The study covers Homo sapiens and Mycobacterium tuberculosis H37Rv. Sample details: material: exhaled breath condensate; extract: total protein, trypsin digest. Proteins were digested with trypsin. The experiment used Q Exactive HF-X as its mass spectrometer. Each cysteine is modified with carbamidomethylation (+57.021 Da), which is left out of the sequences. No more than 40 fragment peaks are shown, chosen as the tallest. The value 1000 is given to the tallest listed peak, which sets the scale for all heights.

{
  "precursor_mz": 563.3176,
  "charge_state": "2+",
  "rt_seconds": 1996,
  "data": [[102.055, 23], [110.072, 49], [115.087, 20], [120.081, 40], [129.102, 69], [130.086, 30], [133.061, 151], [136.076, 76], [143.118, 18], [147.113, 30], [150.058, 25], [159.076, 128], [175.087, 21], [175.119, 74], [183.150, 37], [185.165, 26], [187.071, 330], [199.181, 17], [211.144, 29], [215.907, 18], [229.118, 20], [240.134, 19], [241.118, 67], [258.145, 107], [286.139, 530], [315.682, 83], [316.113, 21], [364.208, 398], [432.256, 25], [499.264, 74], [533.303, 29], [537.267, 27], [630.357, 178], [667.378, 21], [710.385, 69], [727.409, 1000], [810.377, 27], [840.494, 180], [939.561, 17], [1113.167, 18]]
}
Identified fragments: 175.12 -> y1 +R; 432.26 -> y4 +VSA; 533.30 -> y5 +T; 630.36 -> y6 +P; 315.68 -> y6++; 727.41 -> y7 +P; 364.21 -> y7++; 840.49 -> y8 +L; 939.56 -> y9 +V; 187.07 -> b2 +DA; 286.14 -> b3 +V; 710.39 -> y7-NH3; 159.08 -> a2; 258.15 -> a3; 183.15 -> internal-LP-CO; 211.14 -> internal-LP
ID: DAVLPPTVSAR, probability 99%
Modified residues: none
Mass error: +1.5 ppm
Matched intensity: 78%
Bonds covered: 7 of 10
Protein: Transketolase (tkt, P9WG25)
Taxon: Mycobacterium tuberculosis